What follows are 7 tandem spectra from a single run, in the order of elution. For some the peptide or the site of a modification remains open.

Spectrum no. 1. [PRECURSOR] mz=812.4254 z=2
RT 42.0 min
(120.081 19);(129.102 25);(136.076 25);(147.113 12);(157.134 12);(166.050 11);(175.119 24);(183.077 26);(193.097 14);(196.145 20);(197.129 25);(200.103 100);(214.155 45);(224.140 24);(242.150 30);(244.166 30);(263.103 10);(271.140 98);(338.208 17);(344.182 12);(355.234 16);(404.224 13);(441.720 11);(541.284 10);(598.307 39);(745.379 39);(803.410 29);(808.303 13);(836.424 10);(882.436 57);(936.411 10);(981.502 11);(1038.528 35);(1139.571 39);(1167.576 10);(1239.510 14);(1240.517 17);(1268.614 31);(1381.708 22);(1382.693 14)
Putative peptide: QLLETGVHFGHQTR as its M+1 isotope [high, 99%]
Peak labels:
175.119 → y1
404.224 → y3
541.284 → y4
598.307 → y5
745.379 → y6
882.436 → y7
441.720 → y7++
981.502 → y8
1038.528 → y9
1139.571 → y10
1268.614 → y11
1381.708 → y12
242.150 → b2
355.234 → b3
224.140 → b2-H2O
338.208 → b3-NH3
214.155 → a2
803.410 → parent-NH3++
344.182 → int. LET
120.081 → imm. F

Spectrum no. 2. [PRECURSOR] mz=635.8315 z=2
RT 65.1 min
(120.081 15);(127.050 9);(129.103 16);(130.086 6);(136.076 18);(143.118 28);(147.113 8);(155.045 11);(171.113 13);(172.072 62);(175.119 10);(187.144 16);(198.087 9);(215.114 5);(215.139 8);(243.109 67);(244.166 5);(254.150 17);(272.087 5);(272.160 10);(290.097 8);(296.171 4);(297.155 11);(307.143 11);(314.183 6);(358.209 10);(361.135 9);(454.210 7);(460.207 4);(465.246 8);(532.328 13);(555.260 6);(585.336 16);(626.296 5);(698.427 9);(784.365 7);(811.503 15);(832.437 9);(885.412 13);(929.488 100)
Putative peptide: GITITSAATFC(+57.02)K as its M+1 isotope [high, 99%]
Peak labels:
147.113 → y1
307.143 → y2
454.210 → y3
555.260 → y4
626.296 → y5
784.365 → y7
885.412 → y8
171.113 → b2
272.160 → b3
129.103 → y1-H2O
130.086 → y1-NH3
254.150 → b3-H2O
143.118 → a2
244.166 → a3
120.081 → imm. F

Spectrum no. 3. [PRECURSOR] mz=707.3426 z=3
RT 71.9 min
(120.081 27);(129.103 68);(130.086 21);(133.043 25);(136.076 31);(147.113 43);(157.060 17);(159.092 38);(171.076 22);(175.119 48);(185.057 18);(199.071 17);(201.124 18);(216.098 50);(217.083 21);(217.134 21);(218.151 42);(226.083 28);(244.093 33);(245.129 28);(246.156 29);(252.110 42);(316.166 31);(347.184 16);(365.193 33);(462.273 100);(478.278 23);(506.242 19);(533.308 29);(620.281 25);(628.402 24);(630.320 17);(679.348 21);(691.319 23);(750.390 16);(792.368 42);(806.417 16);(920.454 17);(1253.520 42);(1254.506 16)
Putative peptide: HNIISNASC(+57.02)TTNC(+57.02)LAPFAK as its M+1 isotope [high, 99%]
Peak labels:
147.113 → y1
218.151 → y2
462.273 → y4
533.308 → y5
806.417 → y7
920.454 → y8
252.110 → b2
365.193 → b3
478.278 → b4
679.348 → b6
750.390 → b7
129.103 → y1-H2O
130.086 → y1-NH3
201.124 → y2-NH3
347.184 → b3-H2O
316.166 → int. APF
120.081 → imm. F
133.043 → imm. C(cam)

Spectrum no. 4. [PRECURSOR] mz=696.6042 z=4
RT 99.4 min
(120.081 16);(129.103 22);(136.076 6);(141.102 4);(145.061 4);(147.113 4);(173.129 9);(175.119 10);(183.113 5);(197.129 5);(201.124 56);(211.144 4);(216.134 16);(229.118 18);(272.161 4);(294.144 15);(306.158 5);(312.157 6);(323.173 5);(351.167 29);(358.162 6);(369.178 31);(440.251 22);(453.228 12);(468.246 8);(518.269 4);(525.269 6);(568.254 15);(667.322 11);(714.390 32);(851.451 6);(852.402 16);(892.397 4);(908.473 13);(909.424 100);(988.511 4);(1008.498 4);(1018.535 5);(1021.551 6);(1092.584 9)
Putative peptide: DLEFDMSKVNVNGGAIALGHPVGASGAR as its M+1 isotope [medium, 75%]; DLEFDMSKVNVN(+0.98)GGAIALGHPVGASGAR [very low, 10%]
The extra dalton could be deamidation or an isotope peak.
Peak labels, taking the likeliest candidate:
175.119 → y1
518.269 → y6
714.390 → y8
851.451 → y9
908.473 → y10
1021.551 → y11
1092.584 → y12
229.118 → b2
358.162 → b3
201.124 → a2
120.081 → imm. F

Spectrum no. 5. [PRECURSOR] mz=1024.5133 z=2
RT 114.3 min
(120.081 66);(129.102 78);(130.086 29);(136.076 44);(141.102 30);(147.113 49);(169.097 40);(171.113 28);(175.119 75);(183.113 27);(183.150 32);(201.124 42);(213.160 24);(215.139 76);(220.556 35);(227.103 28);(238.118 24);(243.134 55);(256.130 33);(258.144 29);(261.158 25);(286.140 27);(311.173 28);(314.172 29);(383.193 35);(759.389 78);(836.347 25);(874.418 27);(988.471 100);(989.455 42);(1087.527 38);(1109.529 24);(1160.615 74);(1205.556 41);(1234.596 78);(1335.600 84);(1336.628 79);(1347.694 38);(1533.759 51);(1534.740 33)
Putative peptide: ELASLGEIFVNDAFGTAHR as its M+1 isotope [high, 99%]
Peak labels:
175.119 → y1
759.389 → y7
874.418 → y8
988.471 → y9
1087.527 → y10
1234.596 → y11
1347.694 → y12
1533.759 → y14
243.134 → b2
314.172 → b3
383.193 → b4-H2O
215.139 → a2
171.113 → int. LG
183.113 → int. SL-H2O
201.124 → int. SL
258.144 → int. SLG
261.158 → int. IF
120.081 → imm. F

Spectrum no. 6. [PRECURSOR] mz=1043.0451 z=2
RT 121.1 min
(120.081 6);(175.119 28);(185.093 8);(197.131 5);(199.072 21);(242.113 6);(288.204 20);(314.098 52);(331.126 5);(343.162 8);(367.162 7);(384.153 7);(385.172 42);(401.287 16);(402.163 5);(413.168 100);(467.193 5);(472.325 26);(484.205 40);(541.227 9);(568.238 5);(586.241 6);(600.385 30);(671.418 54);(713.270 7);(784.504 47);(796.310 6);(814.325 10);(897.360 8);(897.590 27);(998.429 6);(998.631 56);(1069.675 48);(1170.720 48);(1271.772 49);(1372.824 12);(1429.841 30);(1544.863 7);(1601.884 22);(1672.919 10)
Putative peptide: TN(-17.03)DVAGDGTTTATLLAQAIIR [medium, 75%]
Peak labels:
175.119 → y1
288.204 → y2
401.287 → y3
472.325 → y4
600.385 → y5
671.418 → y6
784.504 → y7
897.590 → y8
998.631 → y9
1069.675 → y10
1170.720 → y11
1271.772 → y12
1372.824 → y13
1429.841 → y14
1544.863 → y15
1601.884 → y16
1672.919 → y17
199.072 → b2
314.098 → b3
413.168 → b4
484.205 → b5
541.227 → b6
713.270 → b8
814.325 → b9
796.310 → b9-H2O
897.360 → b10-H2O
385.172 → a4
331.126 → int. GDGT
343.162 → int. DVAG

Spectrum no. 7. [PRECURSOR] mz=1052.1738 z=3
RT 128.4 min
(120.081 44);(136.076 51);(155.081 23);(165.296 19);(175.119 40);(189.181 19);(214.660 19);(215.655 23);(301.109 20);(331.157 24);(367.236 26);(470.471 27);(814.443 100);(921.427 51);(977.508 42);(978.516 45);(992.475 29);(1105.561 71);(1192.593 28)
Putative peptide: GPVLIDIPTDIMEEDM(+15.99)DFQYPESVNIR as its M+2 isotope [very low, 35%]; GPVLIDIPTDIM(+15.99)EEDMDFQYPESVNIR as its M+2 isotope [very low, 25%]
Same sequence; the site is what is uncertain.
Peak labels, taking the likeliest candidate:
175.119 → y1
814.443 → y7
977.508 → y8
1105.561 → y9
155.081 → b2
367.236 → b4
120.081 → imm. F
136.076 → imm. Y
978.516 → y8 13C

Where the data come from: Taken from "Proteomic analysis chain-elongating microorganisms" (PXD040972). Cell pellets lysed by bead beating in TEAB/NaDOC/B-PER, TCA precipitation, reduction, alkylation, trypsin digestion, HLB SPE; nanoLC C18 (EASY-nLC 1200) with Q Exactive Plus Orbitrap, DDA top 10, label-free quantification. Sample conditions: organism: Clostridium kluyveri-dominated enrichment culture; material: cell pellet; medium: mineral medium. Peptides were generated by digestion with trypsin. Fragmentation | HCD.